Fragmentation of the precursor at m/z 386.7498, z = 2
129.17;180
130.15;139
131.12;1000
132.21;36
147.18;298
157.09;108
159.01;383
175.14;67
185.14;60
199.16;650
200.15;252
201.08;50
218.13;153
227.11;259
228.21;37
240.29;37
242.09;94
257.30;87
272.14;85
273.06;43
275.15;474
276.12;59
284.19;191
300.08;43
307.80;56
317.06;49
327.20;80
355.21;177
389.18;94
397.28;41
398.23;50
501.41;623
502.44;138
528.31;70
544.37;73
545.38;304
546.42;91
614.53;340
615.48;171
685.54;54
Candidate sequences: {"SAILLGAK": "65%", "SALLLGAK": "35%"}
I/L variants: identical fragment masses.
Observed mass: 771.485 Da
What each peak is for the leading candidate:
mz,ion
129.17,y1-18
131.12,a2
147.18,y1
159.01,b2
218.13,y2
272.14,b3
275.15,y3
307.80,y6^2
501.41,y5
502.44,y5+i
614.53,y6
615.48,y6+i
685.54,y7

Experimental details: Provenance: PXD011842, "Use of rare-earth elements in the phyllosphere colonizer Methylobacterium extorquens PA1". The sample was prepared from Methylorubrum extorquens PA1. Recorded for this sample: strain: PA1; material: bacterial cells; setting: in planta (Arabidopsis thaliana phyllosphere). Protein cleavage by trypsin. Acquisition details: instrument Orbitrap Fusion, fragmentation HCD. Fragment masses are of low resolution, good to about 0.5 m/z.